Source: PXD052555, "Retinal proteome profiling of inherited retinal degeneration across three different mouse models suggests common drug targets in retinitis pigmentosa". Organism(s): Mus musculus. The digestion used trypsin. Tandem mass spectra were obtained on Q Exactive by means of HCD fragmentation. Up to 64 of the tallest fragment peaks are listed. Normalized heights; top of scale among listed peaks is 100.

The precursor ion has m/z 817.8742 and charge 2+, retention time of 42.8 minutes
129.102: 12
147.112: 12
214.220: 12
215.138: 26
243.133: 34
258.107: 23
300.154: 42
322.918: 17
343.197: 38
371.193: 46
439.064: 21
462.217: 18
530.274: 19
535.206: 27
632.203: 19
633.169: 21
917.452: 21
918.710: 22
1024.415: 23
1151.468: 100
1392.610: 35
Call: LEGALGADTTEDGEEK, probability 0.90
Calculated monoisotopic mass: 1633.7319 Da; Error: +1.2 ppm; Bonds covered: 6 of 15; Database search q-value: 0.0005
Marked peaks: 129.10 = y1-18 | 147.11 = y1 | 215.14 = a2 | 243.13 = b2 | 258.11 = int. EGA | 300.15 = b3 | 343.20 = a4 | 371.19 = b4 | 462.22 = y4 | 1151.47 = y11 | 1392.61 = y14